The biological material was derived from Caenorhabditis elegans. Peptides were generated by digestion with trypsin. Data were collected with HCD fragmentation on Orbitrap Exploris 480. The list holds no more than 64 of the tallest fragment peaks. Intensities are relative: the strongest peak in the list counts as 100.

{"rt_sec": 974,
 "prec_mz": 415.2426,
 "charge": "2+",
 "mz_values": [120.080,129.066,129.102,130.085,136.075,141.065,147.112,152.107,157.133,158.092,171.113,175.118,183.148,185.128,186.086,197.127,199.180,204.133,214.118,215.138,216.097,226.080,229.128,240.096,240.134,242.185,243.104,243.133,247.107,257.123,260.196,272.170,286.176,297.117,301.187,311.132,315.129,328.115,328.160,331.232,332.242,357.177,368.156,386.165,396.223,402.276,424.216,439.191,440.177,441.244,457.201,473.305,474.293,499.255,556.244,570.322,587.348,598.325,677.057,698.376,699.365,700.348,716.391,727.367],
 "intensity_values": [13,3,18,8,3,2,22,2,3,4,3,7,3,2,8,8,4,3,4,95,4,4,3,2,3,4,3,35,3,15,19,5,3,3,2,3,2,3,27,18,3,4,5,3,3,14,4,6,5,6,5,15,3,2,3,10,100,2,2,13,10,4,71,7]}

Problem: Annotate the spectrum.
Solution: 147.112 is y1, 260.196 is y2, 331.232 is y3, 473.305 is y5, 587.348 is y6, 716.391 is y7, 243.133 is b2, 357.177 is b3, 129.102 is y1-H2O, 130.085 is y1-NH3, 242.185 is y2-H2O, 570.322 is y6-NH3, 698.376 is y7-H2O, 699.365 is y7-NH3, 215.138 is a2, 157.133 is internal AL-CO, 158.092 is internal NA-CO, 185.128 is internal AL, 186.086 is internal NA, 214.118 is internal AAA, 257.123 is internal NAA, 297.117 is internal ENA-H2O, 315.129 is internal ENA, 328.160 is internal NAAA, 386.165 is internal ENAA

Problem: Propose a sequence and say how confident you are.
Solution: LENAAALK
Probability correct: 0.99
Other contenders: -

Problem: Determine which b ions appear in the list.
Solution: b2 and b3.

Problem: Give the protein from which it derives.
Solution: E3 ubiquitin-protein ligase listerin (Y54E10A.11, Q65XX2), residues 1119 to 1126.

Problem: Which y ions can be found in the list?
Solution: y1, y2, y3, y5, y6 and y7.

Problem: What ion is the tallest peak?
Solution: m/z 587.348 = y6; the last 6 residues (NAAALK), charge 1+.